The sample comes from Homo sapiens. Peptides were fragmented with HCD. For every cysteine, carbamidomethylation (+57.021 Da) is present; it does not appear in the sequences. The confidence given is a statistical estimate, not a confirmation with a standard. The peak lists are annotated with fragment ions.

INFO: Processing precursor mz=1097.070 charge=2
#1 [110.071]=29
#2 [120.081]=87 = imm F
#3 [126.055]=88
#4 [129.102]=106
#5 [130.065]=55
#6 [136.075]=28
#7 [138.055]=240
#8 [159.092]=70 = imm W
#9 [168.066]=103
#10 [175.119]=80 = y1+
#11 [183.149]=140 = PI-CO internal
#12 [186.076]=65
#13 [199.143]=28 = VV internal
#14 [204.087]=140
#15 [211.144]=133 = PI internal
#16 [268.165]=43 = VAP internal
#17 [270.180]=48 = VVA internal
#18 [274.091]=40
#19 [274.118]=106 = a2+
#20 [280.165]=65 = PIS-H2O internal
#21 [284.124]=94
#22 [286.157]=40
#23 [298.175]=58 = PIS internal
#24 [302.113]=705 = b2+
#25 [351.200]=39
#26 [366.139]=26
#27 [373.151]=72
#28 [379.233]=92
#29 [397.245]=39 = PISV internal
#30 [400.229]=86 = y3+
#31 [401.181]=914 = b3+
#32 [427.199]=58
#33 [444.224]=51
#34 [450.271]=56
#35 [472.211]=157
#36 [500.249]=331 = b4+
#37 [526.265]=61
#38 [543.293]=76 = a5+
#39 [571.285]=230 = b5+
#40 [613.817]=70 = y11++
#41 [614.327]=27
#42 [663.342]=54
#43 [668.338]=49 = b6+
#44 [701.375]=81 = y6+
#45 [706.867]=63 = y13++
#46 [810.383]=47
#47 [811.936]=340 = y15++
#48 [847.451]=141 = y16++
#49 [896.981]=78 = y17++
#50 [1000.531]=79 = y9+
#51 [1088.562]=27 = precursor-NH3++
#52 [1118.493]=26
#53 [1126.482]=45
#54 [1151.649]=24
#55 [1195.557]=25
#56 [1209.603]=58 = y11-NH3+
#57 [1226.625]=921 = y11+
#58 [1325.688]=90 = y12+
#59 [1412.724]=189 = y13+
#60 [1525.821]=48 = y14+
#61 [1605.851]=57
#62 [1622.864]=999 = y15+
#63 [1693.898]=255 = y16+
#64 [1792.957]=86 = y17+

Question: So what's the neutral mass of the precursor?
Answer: The calculation (m/z − 1.00728) × 2 returns 2192.125 Da.

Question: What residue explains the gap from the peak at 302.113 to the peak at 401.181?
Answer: Spacing 99.068 -> valine (V), residue mass 99.068.

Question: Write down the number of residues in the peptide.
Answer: 20 residues in total.

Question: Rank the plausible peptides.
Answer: DWVVAPISVPENGKGPFPQR
Assignment confidence: 0.90

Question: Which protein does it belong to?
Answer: Cadherin-3 (CDH3, P22223), residues 108 to 127.

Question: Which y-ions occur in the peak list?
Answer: y1, y3, y6, y9, y11, y12, y13, y14, y15, y16 and y17.